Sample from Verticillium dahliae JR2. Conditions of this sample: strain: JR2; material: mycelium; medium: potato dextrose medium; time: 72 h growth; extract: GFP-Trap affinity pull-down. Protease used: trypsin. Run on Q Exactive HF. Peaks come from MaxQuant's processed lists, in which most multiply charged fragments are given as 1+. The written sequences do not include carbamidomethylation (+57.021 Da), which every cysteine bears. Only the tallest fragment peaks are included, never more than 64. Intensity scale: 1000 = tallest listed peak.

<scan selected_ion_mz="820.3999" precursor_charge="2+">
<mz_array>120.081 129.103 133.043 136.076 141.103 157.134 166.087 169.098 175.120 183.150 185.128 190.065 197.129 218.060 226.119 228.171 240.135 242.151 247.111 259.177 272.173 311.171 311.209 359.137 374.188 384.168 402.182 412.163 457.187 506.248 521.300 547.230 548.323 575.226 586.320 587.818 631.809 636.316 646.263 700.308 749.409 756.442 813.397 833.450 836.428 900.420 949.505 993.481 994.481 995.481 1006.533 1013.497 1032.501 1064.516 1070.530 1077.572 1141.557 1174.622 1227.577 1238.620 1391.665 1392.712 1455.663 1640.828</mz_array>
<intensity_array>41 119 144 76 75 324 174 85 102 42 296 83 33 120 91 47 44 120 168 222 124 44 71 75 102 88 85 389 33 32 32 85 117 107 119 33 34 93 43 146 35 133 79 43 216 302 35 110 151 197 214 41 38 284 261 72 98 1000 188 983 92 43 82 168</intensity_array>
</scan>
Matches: {"AIGCPAGLSISM[Oxidation]FSGR": "99%"}
Chemical formula: C69H114N20O22S2; Calculated monoisotopic mass: 1638.7858 Da; Mass error: -0.3 ppm; Bond coverage: 10 of 15; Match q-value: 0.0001; Organism: Verticillium dahliae; Neutral mass: 1638.785 Da; Order not shown by the fragments: A1-I2, S11-G15
Assignments:
ion	m/z
y1	175.120
y6	700.308
y7	813.397
y8	900.420
y9	1013.497
y10	1070.530
y11	1141.557
y12	1238.620
y14	1455.663
b2	185.128
b3	242.151
b4	402.182
y8-CH4SO	836.428
y9-CH4SO	949.505
y9-H2O	995.481
y10-CH4SO	1006.533
y11-CH4SO	1077.572
y12-CH4SO	1174.622
y14-CH4SO	1391.665
b4-H2O	384.168
a2	157.134
a4	374.188
internal PAG	226.119
imm(F)	120.081
imm(C(cam))	133.043